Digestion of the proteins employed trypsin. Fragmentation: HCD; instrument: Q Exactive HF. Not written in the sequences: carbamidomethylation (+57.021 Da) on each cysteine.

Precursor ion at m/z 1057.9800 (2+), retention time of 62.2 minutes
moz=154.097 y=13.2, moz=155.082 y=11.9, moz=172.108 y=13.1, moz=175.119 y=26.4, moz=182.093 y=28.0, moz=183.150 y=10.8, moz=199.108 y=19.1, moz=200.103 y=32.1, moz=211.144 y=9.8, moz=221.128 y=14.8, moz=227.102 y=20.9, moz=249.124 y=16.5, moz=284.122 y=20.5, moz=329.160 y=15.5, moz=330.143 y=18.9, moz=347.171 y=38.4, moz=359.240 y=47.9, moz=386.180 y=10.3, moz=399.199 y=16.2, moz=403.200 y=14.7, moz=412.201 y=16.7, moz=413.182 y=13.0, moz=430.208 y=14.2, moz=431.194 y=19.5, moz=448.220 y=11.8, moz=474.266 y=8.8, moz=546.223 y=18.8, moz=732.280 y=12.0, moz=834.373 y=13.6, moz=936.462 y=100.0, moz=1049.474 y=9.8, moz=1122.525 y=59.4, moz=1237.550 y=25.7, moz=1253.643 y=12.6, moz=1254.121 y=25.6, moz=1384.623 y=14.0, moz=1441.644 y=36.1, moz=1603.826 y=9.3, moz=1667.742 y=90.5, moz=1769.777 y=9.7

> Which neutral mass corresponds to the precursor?
2113.945 Da, which is the difference m/z − 1.00728 multiplied by 2.

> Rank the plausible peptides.
QAFTPEGFDGEPSFMDLAR (0.99)

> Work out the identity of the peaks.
{"175.119": "y(1)", "359.240": "y(3)", "474.266": "y(4)", "936.462": "y(8)", "1122.525": "y(10)", "1237.550": "y(11)", "1384.623": "y(12)", "1441.644": "y(13)", "1667.742": "y(15)", "834.373": "y(15)²⁺", "200.103": "b(2)", "347.171": "b(3)", "448.220": "b(4)", "182.093": "b(2)-H2O", "329.160": "b(3)-H2O", "330.143": "b(3)-NH3", "430.208": "b(4)-H2O", "431.194": "b(4)-NH3", "172.108": "a(2)", "1049.474": "prec-NH3²⁺", "199.108": "TP internal", "221.128": "FT-CO internal", "227.102": "PE internal", "249.124": "FT internal", "284.122": "PEG internal", "546.223": "PEGFD internal"}